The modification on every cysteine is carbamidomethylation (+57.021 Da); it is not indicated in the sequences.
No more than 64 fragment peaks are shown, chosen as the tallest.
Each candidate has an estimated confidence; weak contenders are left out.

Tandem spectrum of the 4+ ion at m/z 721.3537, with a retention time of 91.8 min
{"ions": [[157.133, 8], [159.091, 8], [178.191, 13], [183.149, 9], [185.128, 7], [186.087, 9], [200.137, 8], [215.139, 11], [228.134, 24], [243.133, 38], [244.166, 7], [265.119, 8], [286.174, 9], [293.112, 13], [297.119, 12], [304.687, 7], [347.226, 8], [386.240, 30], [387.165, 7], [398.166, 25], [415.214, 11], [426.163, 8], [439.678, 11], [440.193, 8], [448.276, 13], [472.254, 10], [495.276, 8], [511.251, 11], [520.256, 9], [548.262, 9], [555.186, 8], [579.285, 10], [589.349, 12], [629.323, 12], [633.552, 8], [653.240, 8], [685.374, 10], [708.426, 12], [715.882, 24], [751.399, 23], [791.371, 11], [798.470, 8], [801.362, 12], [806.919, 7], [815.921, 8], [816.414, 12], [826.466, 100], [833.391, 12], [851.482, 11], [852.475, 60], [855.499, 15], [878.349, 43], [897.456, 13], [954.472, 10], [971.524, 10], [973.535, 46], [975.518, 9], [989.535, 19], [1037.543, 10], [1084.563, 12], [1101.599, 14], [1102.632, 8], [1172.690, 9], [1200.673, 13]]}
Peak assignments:
852.48 → y7
715.88 → y13 2+
751.40 → y14 2+
989.54 → y8
897.46 → y16 2+
629.32 → b6-H2O
415.21 → y3
548.26 → b5
286.17 → b3
186.09 → int AGG
1102.63 → y9
815.92 → y15 2+
157.13 → a2
495.28 → y8 2+
806.92 → y15-H2O 2+
185.13 → b2
Best candidate: LATMMVQGQEYEAGGS(fo)VIHPLNLHMK
Match confidence: very weak, 35%

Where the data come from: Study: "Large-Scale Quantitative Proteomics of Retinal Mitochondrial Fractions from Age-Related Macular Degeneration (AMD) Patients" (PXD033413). Origin (species): Homo sapiens. Sample conditions: material: retinal pigment epithelium, organelle-enriched fraction; clinical group: no AMD (Minnesota Grading System stage 1). Enzyme: trypsin. Instrument: Orbitrap Fusion Lumos.